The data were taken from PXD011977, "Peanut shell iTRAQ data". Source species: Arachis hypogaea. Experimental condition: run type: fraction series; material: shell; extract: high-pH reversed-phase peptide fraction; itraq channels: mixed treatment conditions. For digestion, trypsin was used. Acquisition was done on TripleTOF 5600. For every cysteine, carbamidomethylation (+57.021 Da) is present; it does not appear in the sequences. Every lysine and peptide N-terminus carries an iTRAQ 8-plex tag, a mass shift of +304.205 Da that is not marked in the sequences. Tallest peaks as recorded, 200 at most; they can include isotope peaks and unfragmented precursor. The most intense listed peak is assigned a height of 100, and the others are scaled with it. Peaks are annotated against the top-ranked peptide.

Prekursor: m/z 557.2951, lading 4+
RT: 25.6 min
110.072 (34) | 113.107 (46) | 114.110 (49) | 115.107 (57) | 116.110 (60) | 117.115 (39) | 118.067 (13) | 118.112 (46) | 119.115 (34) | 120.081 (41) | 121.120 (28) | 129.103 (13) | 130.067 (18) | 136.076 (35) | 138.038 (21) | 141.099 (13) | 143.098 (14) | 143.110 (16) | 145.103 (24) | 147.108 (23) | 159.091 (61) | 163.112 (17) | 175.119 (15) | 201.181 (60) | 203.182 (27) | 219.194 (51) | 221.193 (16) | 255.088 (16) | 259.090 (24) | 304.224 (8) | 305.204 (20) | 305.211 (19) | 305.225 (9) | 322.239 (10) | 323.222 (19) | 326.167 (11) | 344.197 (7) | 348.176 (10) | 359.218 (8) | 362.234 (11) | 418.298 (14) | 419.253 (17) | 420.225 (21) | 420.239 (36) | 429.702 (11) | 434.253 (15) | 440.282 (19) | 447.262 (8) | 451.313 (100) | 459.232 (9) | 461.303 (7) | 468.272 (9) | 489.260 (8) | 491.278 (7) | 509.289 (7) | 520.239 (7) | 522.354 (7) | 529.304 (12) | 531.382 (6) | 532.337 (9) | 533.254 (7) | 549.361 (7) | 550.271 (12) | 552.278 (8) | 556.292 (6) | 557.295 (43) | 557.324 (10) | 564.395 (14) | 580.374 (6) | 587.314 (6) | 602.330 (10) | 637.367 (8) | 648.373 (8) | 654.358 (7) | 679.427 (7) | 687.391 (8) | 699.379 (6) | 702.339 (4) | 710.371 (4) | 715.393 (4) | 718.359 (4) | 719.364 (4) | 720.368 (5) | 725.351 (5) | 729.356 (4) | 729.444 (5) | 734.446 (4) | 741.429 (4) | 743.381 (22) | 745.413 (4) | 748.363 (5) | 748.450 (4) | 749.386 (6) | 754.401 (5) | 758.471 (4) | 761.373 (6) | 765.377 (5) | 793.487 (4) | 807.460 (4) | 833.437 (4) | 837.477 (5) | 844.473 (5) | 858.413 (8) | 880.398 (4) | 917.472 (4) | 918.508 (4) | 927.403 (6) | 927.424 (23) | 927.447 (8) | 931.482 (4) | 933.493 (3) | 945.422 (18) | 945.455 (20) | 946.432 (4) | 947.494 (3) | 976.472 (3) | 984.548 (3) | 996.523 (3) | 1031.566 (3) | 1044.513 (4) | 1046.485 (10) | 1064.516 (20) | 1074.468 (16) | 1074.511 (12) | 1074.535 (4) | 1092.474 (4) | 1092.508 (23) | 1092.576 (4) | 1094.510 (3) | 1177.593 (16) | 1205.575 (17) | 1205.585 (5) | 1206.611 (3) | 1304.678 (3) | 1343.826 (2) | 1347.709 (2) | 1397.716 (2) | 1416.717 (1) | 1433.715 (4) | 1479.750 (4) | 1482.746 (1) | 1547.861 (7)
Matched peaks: 451.313 = y1, 159.091 = imm. W, 116.110 = reporter, 115.107 = reporter, 114.110 = reporter, 118.112 = reporter, 113.107 = reporter, 557.295 = prec^4, 117.115 = reporter, 420.239 = b1, 119.115 = reporter, 110.072 = imm. H, 121.120 = reporter, 1092.508 = b6, 927.424 = b5-H2O, 743.381 = b3, 305.211 = cleaved tag, 945.422 = b5, 1177.593 = a7, 564.395 = y2, 529.304 = a2, 1074.511 = b6-H2O, 429.702 = b4^2, 447.262 = int(SFIV), 858.413 = b4, 679.427 = y3, 1205.585 = b7, 725.351 = b3-H2O, 765.377 = b10-H2O^2, 946.432 = b5+i, 715.393 = a3, 1433.715 = b9, 1304.678 = b8
Candidate sequences:
  DHWN[Deamidated]SFIVENDLK [confident]
Modifications: deamidation on N4 | Molecular formula: C87[13C]14H152N24[15N]2O30 | Share of listed intensity explained: 44% | Cleavages seen: 11 of 12 | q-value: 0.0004 | Measured neutral mass: 2225.151 Da